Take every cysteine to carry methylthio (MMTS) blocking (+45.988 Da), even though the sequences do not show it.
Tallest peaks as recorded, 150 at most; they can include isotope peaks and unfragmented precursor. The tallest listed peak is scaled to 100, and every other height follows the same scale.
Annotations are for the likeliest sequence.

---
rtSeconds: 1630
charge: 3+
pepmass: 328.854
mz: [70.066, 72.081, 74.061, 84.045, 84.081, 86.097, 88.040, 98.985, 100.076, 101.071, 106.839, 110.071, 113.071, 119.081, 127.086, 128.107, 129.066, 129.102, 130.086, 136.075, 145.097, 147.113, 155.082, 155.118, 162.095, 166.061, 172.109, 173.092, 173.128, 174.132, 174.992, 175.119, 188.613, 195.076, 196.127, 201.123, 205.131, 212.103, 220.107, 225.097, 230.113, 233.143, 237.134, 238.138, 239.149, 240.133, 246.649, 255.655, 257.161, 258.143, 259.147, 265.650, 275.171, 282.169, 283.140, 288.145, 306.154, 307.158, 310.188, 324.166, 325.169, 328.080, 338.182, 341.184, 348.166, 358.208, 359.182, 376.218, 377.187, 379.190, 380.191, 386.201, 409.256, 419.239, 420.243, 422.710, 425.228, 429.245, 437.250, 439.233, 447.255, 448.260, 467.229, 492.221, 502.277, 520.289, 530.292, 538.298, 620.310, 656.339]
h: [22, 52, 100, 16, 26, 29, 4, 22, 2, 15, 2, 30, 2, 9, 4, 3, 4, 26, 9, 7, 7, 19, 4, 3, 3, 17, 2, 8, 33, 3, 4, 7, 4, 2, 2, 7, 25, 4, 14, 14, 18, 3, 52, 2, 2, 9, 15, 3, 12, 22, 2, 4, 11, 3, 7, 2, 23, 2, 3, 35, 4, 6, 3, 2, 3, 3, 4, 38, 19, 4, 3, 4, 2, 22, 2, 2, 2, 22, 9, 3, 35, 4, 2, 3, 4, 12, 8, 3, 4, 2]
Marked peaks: 72.081 is immonium V, 74.061 is y1++, 84.045 is immonium Q-NH3, 84.081 is immonium K-NH3, 86.097 is immonium L/I, 101.071 is immonium Q, 110.071 is immonium H, 129.102 is y1-H2O, 130.086 is y1-NH3, 145.097 is int. TA-CO, 147.113 is y1, 155.082 is int. TA-H2O, 173.092 is int. TA, 173.128 is int. SL-CO, 174.132 is int. SL-CO M+1, 188.613 is y3++, 201.123 is int. SL, 212.103 is int. TQ-H2O, 225.097 is int. HS, 230.113 is int. TQ, 237.134 is b2, 238.138 is b2 M+1, 257.161 is y2-H2O, 258.143 is y2-NH3, 259.147 is y2-NH3 M+1, 265.650 is y5-H2O++, 275.171 is y2, 306.154 is b3-H2O, 307.158 is b3-H2O M+1, 324.166 is b3, 325.169 is b3 M+1, 338.182 is int. HSL, 358.208 is y3-H2O, 376.218 is y3, 409.256 is a4, 419.239 is b4-H2O, 420.243 is b4-H2O M+1, 429.245 is y4-H2O, 437.250 is b4, 447.255 is y4, 448.260 is y4 M+1, 520.289 is b5-H2O, 530.292 is y5-H2O, 538.298 is b5
Proposed sequence: VHSLTATQK (99%)
Formula: C42H73N13O14; Share of listed intensity explained: 74%; Backbone bonds with an ion: 7 of 8; Neutral mass: 983.540 Da; Order not fixed by the main ion series: V1-H2

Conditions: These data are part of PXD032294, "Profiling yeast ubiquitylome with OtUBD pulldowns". Sample organism: Saccharomyces cerevisiae. Sample details: material: whole cell lysate, affinity pulldown eluate; medium: YPD; time: mid-exponential phase. The proteins underwent trypsin digestion. Measured on Q Exactive.